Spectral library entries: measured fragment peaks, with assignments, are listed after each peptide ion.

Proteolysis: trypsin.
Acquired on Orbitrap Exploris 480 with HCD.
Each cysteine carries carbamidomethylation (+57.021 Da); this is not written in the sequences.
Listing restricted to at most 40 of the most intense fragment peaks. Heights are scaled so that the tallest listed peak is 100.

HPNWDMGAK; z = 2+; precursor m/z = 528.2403
MZ: 129.102 | height: 100 | annotation: y1-H2O
MZ: 110.071 | height: 79 | annotation: immonium H
MZ: 147.113 | height: 40 | annotation: y1
MZ: 519.243 | height: 33
MZ: 918.412 | height: 28 | annotation: y8
MZ: 827.395 | height: 26
MZ: 926.443 | height: 25
MZ: 496.758 | height: 24
MZ: 130.086 | height: 24 | annotation: y1-NH3
MZ: 136.076 | height: 22
MZ: 235.118 | height: 14 | annotation: b2
MZ: 763.401 | height: 13
MZ: 406.211 | height: 13 | annotation: y4
MZ: 772.421 | height: 12
MZ: 821.358 | height: 12 | annotation: y7
MZ: 459.710 | height: 11 | annotation: y8(2+)
MZ: 809.367 | height: 10
MZ: 500.282 | height: 10
MZ: 707.322 | height: 9 | annotation: y6
MZ: 712.366 | height: 8
MZ: 908.434 | height: 8
MZ: 658.370 | height: 8
MZ: 230.150 | height: 8
MZ: 234.135 | height: 8
MZ: 855.448 | height: 7
MZ: 175.119 | height: 7
MZ: 571.322 | height: 7
MZ: 218.150 | height: 7 | annotation: y2
MZ: 869.426 | height: 7
MZ: 632.253 | height: 6 | annotation: b5-H2O
MZ: 909.422 | height: 6
MZ: 446.742 | height: 6
MZ: 260.196 | height: 6
MZ: 804.327 | height: 6 | annotation: y7-NH3
MZ: 553.311 | height: 5
MZ: 478.250 | height: 5
MZ: 925.444 | height: 5
MZ: 505.264 | height: 5
MZ: 331.150 | height: 5 | annotation: b3-H2O
MZ: 246.181 | height: 5
Probability correct: 99%

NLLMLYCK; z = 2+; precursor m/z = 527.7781
MZ: 812.487 | height: 100
MZ: 200.139 | height: 91 | annotation: a2
MZ: 131.118 | height: 49
MZ: 827.415 | height: 47 | annotation: y6
MZ: 242.149 | height: 42
MZ: 129.102 | height: 37 | annotation: y1-H2O
MZ: 714.330 | height: 34 | annotation: y5
MZ: 228.134 | height: 33 | annotation: b2
MZ: 496.276 | height: 30
MZ: 307.142 | height: 29 | annotation: y2
MZ: 136.076 | height: 28 | annotation: immonium Y
MZ: 147.113 | height: 25 | annotation: y1
MZ: 406.748 | height: 24
MZ: 185.165 | height: 23
MZ: 470.205 | height: 23 | annotation: y3
MZ: 225.123 | height: 22
MZ: 120.081 | height: 22
MZ: 583.290 | height: 18 | annotation: y4
MZ: 183.112 | height: 17
MZ: 509.345 | height: 16
MZ: 199.180 | height: 16
MZ: 294.181 | height: 16
MZ: 609.360 | height: 15
MZ: 381.250 | height: 15
MZ: 383.190 | height: 15
MZ: 341.218 | height: 15 | annotation: b3
MZ: 414.271 | height: 14
MZ: 282.181 | height: 14
MZ: 317.218 | height: 14
MZ: 270.108 | height: 13
MZ: 130.086 | height: 11 | annotation: y1-NH3
MZ: 778.440 | height: 11
MZ: 478.262 | height: 10
MZ: 245.132 | height: 10
MZ: 950.481 | height: 10
MZ: 195.076 | height: 10
MZ: 204.135 | height: 9
MZ: 259.072 | height: 9
MZ: 155.118 | height: 9
MZ: 175.119 | height: 9
Probability correct: 90%

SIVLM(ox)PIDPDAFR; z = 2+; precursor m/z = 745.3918
MZ: 930.466 | height: 100 | annotation: y8
MZ: 605.303 | height: 41 | annotation: y5
MZ: 201.123 | height: 31 | annotation: b2
MZ: 300.191 | height: 28 | annotation: b3
MZ: 1077.506 | height: 21 | annotation: y9
MZ: 983.433 | height: 20
MZ: 129.102 | height: 19
MZ: 1096.528 | height: 15
MZ: 413.275 | height: 15 | annotation: b4
MZ: 173.128 | height: 14 | annotation: a2
MZ: 211.144 | height: 14 | annotation: internal PI
MZ: 881.919 | height: 14
MZ: 120.081 | height: 13 | annotation: immonium F
MZ: 261.150 | height: 12
MZ: 183.148 | height: 12 | annotation: internal PI-CO
MZ: 870.354 | height: 12
MZ: 143.117 | height: 11
MZ: 147.112 | height: 10
MZ: 653.833 | height: 10
MZ: 539.253 | height: 10 | annotation: y9(2+)
MZ: 180.101 | height: 10
MZ: 1013.491 | height: 10
MZ: 215.138 | height: 10
MZ: 713.384 | height: 9 | annotation: parent-CH4SO(2+)
MZ: 959.962 | height: 9
MZ: 1099.526 | height: 9
MZ: 171.112 | height: 9
MZ: 393.224 | height: 8 | annotation: y3
MZ: 101.071 | height: 7
MZ: 148.061 | height: 7
MZ: 282.181 | height: 7 | annotation: b3-H2O
MZ: 213.161 | height: 7 | annotation: internal IV
MZ: 360.195 | height: 7 | annotation: internal VLM(ox)
MZ: 175.119 | height: 7 | annotation: y1
MZ: 185.165 | height: 7 | annotation: internal IV-CO
MZ: 465.737 | height: 7 | annotation: y8(2+)
MZ: 197.128 | height: 6
MZ: 227.175 | height: 6
MZ: 741.329 | height: 6
MZ: 102.055 | height: 6
Probability correct: 99%

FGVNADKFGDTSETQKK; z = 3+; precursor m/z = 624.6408
MZ: 120.081 | height: 100 | annotation: immonium F
MZ: 129.102 | height: 68 | annotation: y1-H2O
MZ: 784.880 | height: 56 | annotation: y14(2+)
MZ: 592.336 | height: 48
MZ: 862.926 | height: 43 | annotation: y16(2+)
MZ: 205.097 | height: 36 | annotation: b2
MZ: 147.113 | height: 30 | annotation: y1
MZ: 993.494 | height: 24
MZ: 616.339 | height: 24
MZ: 727.859 | height: 20 | annotation: y13(2+)
MZ: 834.412 | height: 18 | annotation: y15(2+)
MZ: 1140.552 | height: 16 | annotation: y10
MZ: 616.825 | height: 16
MZ: 275.207 | height: 15 | annotation: y2
MZ: 205.064 | height: 14
MZ: 692.340 | height: 14 | annotation: y12(2+)
MZ: 615.825 | height: 13
MZ: 776.368 | height: 13 | annotation: y14-NH3(2+)
MZ: 972.577 | height: 12
MZ: 821.434 | height: 12 | annotation: y7
MZ: 130.086 | height: 11 | annotation: y1-NH3
MZ: 744.460 | height: 10
MZ: 177.102 | height: 10 | annotation: a2
MZ: 583.823 | height: 10
MZ: 720.390 | height: 10 | annotation: y6
MZ: 276.101 | height: 9
MZ: 854.415 | height: 9
MZ: 634.827 | height: 9 | annotation: y11(2+)
MZ: 615.333 | height: 9
MZ: 136.075 | height: 9
MZ: 843.528 | height: 8
MZ: 618.968 | height: 8 | annotation: parent-NH3(3+)
MZ: 240.134 | height: 8
MZ: 864.445 | height: 8
MZ: 110.071 | height: 7
MZ: 973.479 | height: 7
MZ: 304.166 | height: 7 | annotation: b3
MZ: 411.223 | height: 7 | annotation: y7(2+)
MZ: 244.129 | height: 7 | annotation: internal DK
MZ: 593.348 | height: 7
Probability correct: 99%

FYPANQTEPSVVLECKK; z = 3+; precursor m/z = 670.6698
MZ: 283.143 | height: 100 | annotation: a2
MZ: 136.076 | height: 78 | annotation: immonium Y
MZ: 850.436 | height: 71 | annotation: y15(2+)
MZ: 567.294 | height: 60 | annotation: y15(3+)
MZ: 1059.586 | height: 57 | annotation: y9
MZ: 120.081 | height: 56 | annotation: immonium F
MZ: 129.102 | height: 48 | annotation: y1-H2O
MZ: 796.401 | height: 47
MZ: 191.085 | height: 44
MZ: 571.804 | height: 38
MZ: 219.080 | height: 38
MZ: 839.918 | height: 37
MZ: 143.081 | height: 37
MZ: 776.434 | height: 36 | annotation: y6
MZ: 677.366 | height: 30 | annotation: y5
MZ: 896.459 | height: 29
MZ: 530.298 | height: 29 | annotation: y9(2+)
MZ: 641.289 | height: 24 | annotation: internal PANQTE
MZ: 169.097 | height: 24 | annotation: internal PA
MZ: 638.360 | height: 21
MZ: 147.113 | height: 21 | annotation: y1
MZ: 766.395 | height: 20 | annotation: y13(2+)
MZ: 311.138 | height: 20 | annotation: b2
MZ: 661.834 | height: 19
MZ: 866.430 | height: 19
MZ: 141.102 | height: 18 | annotation: internal PA-CO
MZ: 614.335 | height: 18
MZ: 411.196 | height: 15 | annotation: internal PANQ
MZ: 1289.678 | height: 15 | annotation: y11
MZ: 841.929 | height: 15 | annotation: y15-NH3(2+)
MZ: 564.280 | height: 14 | annotation: y4
MZ: 662.323 | height: 14
MZ: 201.123 | height: 14
MZ: 342.202 | height: 14 | annotation: internal VLE
MZ: 229.118 | height: 14
MZ: 102.055 | height: 13 | annotation: immonium E
MZ: 1133.586 | height: 13
MZ: 442.230 | height: 13
MZ: 203.121 | height: 13
MZ: 187.144 | height: 13
Probability correct: 99%